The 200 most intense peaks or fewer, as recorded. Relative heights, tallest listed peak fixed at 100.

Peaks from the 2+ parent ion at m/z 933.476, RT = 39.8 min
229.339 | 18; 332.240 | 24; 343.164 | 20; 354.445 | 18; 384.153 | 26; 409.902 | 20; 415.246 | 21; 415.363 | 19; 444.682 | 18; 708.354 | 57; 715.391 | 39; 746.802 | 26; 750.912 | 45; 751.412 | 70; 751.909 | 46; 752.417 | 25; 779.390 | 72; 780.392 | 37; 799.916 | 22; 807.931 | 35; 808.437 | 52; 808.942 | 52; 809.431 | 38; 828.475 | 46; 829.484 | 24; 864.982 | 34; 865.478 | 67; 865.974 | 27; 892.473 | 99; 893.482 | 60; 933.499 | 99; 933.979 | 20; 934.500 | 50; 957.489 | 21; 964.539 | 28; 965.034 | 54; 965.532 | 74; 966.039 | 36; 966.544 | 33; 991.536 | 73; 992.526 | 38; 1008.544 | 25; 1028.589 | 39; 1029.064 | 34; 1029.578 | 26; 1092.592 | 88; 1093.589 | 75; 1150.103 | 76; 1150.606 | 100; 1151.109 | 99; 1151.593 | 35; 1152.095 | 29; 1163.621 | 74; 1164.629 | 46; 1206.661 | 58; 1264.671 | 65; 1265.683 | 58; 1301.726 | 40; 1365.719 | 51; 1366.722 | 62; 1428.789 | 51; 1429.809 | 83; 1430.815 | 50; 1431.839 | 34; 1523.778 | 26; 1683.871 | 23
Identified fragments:
708.35: y5+
779.39: y6+ +A
892.47: y7+ +L
991.54: y8+ +V
1092.59: y9+ +T
1163.62: y10+ +A
1264.67: y11+ +T
1365.72: y12+ +T
1523.78: y14+ +GT
343.16: b4+
715.39: y6-CH4SO+
828.48: y7-CH4SO+
1028.59: y9-CH4SO+
1301.73: y12-CH4SO+
780.39: y6+ M+1
829.48: y7-CH4SO+ M+1
893.48: y7+ M+1
1093.59: y9+ M+1
1164.63: y10+ M+1
1265.68: y11+ M+1
1366.72: y12+ M+1
Sequence: VAGDGTTTATVLAWTM[Oxidation]VR (fairly high, 85%); VAGDGTTTATVLAW[Oxidation]TMVR (very low, 15%)
Mods: oxidation on M16
Cleavages seen: 9 of 17
Precursor neutral mass: 1864.937 Da
Order taken from the database: V1-D4, G5-T6, W14-R18

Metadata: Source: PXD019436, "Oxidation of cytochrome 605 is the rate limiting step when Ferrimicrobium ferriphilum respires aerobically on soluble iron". Sample from Ferrimicrobium acidiphilum DSM 19497. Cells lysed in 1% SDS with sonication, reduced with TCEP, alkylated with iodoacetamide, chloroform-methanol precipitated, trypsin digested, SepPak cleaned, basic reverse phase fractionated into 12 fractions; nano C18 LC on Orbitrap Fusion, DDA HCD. The sample: strain: DSM 19497; material: cells. The protein sample was treated with trypsin for digestion. The instrument in this experiment was Orbitrap Fusion; ions were fragmented by HCD.